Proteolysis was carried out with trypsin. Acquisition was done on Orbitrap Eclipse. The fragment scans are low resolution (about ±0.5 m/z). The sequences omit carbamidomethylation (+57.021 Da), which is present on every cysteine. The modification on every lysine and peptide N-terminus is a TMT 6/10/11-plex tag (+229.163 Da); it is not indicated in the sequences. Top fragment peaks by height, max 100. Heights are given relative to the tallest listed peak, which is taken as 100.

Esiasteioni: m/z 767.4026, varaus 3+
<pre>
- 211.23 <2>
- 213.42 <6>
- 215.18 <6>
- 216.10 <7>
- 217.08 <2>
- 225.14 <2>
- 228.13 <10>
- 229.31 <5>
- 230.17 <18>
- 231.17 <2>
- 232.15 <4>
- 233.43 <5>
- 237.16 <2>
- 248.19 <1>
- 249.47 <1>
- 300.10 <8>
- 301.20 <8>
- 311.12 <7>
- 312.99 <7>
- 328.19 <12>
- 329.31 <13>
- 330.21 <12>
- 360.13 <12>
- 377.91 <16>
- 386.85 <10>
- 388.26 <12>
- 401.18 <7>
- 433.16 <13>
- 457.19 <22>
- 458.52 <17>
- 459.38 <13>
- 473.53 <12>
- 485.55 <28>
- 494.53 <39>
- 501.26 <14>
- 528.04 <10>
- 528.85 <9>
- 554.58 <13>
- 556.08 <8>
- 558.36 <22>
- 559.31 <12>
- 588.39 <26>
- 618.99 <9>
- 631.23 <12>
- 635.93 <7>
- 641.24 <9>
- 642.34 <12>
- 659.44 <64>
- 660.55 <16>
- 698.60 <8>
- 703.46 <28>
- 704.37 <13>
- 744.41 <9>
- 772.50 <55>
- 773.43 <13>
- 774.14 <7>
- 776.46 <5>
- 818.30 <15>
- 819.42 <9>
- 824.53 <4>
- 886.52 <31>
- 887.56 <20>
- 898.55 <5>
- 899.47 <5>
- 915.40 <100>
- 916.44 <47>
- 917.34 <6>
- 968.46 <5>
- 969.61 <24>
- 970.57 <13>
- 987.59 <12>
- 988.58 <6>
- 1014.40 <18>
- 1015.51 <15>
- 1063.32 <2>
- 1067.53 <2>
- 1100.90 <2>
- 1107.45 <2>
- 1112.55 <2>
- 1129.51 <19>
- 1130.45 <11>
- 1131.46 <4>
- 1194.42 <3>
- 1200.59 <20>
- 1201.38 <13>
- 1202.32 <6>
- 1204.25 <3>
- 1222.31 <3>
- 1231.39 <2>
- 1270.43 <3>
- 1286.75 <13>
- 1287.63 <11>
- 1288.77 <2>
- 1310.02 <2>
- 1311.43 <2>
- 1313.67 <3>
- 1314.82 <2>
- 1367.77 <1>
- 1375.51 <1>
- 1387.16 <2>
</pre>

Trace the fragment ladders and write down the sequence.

At charge 3+, a precursor m/z of 767.4026 gives a neutral mass of 2299.186 Da.

y ions read from the C-terminal end; the starting point is water plus a proton (19.018):
y2 232.15: +213.13 = possibly G + R, or N + V (order not shown)
y3 360.13: +127.98 = Q
y5 588.39: +228.26 = possibly D + L/I, or E + V, or M + P, or N + N (order not shown)
y6 703.46: +115.07 = D
y7 818.30: +114.84 = D
y8 915.40: +97.10 = P
y9 1014.40: +99.00 = V
y10 1129.51: +115.11 = D
y11 1200.59: +71.08 = A
y12 1313.67: +113.08 = L/I
MH+ - last y ion: 986.52 = a gap, left open

With a proton (1.007) as the starting point, the b ladder from the N-terminus reads:
b2 388.26: +387.25 = possibly A + S, or G + T, after taking off the terminal +229.16 (order not shown)
b3 501.26: +113.00 = L/I
b4 558.36: +57.10 = G
b5 659.44: +101.08 = T
b6 772.50: +113.06 = L/I
b7 886.52: +114.02 = N
b8 987.59: +101.07 = T
b(n) 1286.75: +299.16 = possibly L/I + W (order not shown)

What the steps support is (387.25 Da)LGTLNTLADVPDD(228.26 Da)Q(213.13 Da); they leave the rest open. L stands for leucine or isoleucine, which have the same mass.

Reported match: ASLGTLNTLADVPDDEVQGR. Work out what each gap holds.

387.25: (tmt)-AS, 387.232 by calculation
228.26: EV, 228.111 by calculation
213.13: GR, 213.123 by calculation
Peptide mass: 2299.186 Da (calculated).

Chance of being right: 0.99
Annotated peaks: 215.18 = y2-NH3+ | 230.17 = y4++ | 232.15 = y2+ | 360.13 = y3+ | 386.85 = b6++ | 388.26 = b2+ | 494.53 = b8++ | 501.26 = b3+ | 558.36 = b4+ | 588.39 = y5+ | 659.44 = b5+ | 660.55 = b5+ isotope | 703.46 = y6+ | 704.37 = y6+ isotope | 772.50 = b6+ | 773.43 = b6+ isotope | 818.30 = y7+ | 819.42 = y7+ isotope | 886.52 = b7+ | 887.56 = b7+ isotope | 915.40 = y8+ | 916.44 = y8+ isotope | 969.61 = b8-H2O+ | 987.59 = b8+ | 988.58 = b8+ isotope | 1014.40 = y9+ | 1015.51 = y9+ isotope | 1129.51 = y10+ | 1130.45 = y10+ isotope | 1200.59 = y11+ | 1286.75 = b11+ | 1287.63 = b11+ isotope | 1313.67 = y12+ | 1314.82 = y12+ isotope